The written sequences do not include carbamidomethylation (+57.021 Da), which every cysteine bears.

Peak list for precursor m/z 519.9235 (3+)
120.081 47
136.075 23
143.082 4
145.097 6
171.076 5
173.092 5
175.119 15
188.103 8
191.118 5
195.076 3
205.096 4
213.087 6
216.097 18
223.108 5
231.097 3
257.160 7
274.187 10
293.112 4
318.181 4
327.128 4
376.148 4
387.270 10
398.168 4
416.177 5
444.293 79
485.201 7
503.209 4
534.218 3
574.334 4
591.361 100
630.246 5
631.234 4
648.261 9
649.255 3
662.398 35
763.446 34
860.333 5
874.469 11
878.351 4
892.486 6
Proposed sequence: NTEASYETAFGIVR, high
PTMs: none; Explained intensity: 91%; Backbone bonds with an ion: 11 of 13; Source protein: Alpha-mannosidase (SMACR_00353, A0A8S8ZHH8); Observed mass: 1556.749 Da
Peaks accounted for: 120.08 (Imm-F), 136.08 (Imm-Y), 145.10 (int TA-CO), 173.09 (int TA), 175.12 (y1), 188.10 (a2), 205.10 (int FG), 213.09 (int TE-H2O), 216.10 (b2), 231.10 (int TE), 257.16 (y2-NH3), 274.19 (y2), 293.11 (int YE), 318.18 (int FGI), 327.13 (b3-H2O), 387.27 (y3), 398.17 (b4-H2O), 416.18 (b4), 444.29 (y4), 485.20 (b5-H2O), 503.21 (b5), 574.33 (y5-NH3), 591.36 (y5), 648.26 (b6-H2O), 662.40 (y6), 763.45 (y7), 874.47 (y8-H2O), 878.35 (b8-H2O), 892.49 (y8)

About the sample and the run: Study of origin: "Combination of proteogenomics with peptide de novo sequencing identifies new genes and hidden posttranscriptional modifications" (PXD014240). Organism(s): Sordaria macrospora. Sample details: strain: R19027 (wild type); genotype: wild type; genome: PRJNA391581; material: mycelium; time: 7 days; medium: BMM liquid medium; method: trypsin digestion, pH 8. Protease: trypsin.